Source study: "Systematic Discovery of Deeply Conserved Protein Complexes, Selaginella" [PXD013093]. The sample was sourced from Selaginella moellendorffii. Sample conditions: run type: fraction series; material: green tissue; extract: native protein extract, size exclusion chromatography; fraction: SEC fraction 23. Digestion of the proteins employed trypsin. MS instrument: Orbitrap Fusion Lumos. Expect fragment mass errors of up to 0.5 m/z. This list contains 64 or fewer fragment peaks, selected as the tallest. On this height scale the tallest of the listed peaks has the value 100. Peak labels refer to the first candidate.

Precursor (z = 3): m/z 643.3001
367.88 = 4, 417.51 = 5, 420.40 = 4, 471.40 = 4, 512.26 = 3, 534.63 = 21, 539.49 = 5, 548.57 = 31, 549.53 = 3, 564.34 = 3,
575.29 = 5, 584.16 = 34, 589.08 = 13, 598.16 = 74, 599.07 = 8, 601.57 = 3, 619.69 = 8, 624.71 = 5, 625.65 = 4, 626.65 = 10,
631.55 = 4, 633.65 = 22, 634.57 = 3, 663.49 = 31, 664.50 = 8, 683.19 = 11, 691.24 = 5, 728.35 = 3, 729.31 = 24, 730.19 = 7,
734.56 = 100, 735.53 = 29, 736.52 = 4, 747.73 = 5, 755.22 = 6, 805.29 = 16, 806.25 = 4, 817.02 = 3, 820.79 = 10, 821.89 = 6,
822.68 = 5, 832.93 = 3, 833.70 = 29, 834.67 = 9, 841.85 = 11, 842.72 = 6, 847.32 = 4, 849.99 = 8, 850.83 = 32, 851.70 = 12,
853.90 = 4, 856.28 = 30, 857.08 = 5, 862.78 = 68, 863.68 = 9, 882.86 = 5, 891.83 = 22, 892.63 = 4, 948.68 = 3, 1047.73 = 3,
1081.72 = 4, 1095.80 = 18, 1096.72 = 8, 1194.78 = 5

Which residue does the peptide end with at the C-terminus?
Lysine, i.e. K.

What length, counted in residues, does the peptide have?
The peptide has 17 residues.

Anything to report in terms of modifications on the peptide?
The answer is no.

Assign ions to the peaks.
m/z 420.40: y_4
m/z 663.49: y_6
m/z 734.56: y_7
m/z 626.65: y_11(2+)
m/z 683.19: y_12(2+)
m/z 747.73: y_13(2+)
m/z 805.29: y_14(2+)
m/z 862.78: y_15(2+)
m/z 948.68: b_8
m/z 1194.78: b_10
m/z 598.16: b_10(2+)
m/z 633.65: b_11(2+)
m/z 691.24: b_12(2+)
m/z 755.22: b_13(2+)
m/z 820.79: b_14(2+)
m/z 856.28: b_15(2+)
m/z 891.83: b_16(2+)
m/z 589.08: b_10-H2O(2+)
m/z 833.70: y_8 or b_7
m/z 1095.80: y_10 or b_9
m/z 664.50: y_6 isotope
m/z 735.53: y_7 isotope

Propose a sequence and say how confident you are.
GFDDEIRDFVADQMAAK
Confidence: 99%